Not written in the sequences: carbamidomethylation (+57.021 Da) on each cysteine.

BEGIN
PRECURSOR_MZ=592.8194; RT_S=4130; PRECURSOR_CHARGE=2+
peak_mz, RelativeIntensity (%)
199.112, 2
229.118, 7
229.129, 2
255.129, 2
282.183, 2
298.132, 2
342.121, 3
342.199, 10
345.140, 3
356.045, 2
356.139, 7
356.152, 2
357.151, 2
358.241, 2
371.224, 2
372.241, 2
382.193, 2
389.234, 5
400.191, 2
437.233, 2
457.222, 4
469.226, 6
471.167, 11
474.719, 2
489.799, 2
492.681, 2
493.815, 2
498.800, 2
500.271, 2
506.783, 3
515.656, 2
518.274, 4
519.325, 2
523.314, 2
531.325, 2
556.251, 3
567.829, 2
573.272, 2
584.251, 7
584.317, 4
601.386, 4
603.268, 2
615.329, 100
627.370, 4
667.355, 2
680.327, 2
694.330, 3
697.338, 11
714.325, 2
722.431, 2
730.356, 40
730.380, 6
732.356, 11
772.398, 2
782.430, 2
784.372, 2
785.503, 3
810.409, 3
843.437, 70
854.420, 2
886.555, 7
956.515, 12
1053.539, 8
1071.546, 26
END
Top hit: IDILDPEELK
Estimated confidence: near certain, 99%
Modifications: none
Elemental formula: C53H89N11O19
Theoretical neutral mass: 1183.6336 Da
Precursor mass error: -7.9 ppm
Cleavages seen: 7 of 9
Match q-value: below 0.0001
Residues the ladder does not order: E8-K10
Interpreted peaks: 229.118 -> b2 | 342.199 -> b3 | 356.139 -> int(PEE) | 371.224 -> y3-H2O | 389.234 -> y3 | 457.222 -> int(DILD) | 469.226 -> int(PEEL) | 471.167 -> int(DPEE) | 500.271 -> y4-H2O | 518.274 -> y4 | 584.317 -> precursor-NH3²⁺ | 615.329 -> y5 | 667.355 -> b6 | 730.356 -> y6 | 843.437 -> y7 | 956.515 -> y8 | 1053.539 -> y9-H2O | 1071.546 -> y9

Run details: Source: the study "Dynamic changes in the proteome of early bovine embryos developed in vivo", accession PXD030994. Derived from Bos taurus. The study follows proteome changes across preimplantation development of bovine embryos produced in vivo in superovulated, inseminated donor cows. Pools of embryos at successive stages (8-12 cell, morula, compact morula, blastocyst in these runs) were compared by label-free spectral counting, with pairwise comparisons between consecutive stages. Sample details: strain: Holstein (donor dams); material: pooled embryos; setting: developed in vivo; time: 8-12 cell stage. The digesting enzyme was trypsin. Measurements were performed with timsTOF Pro as the instrument.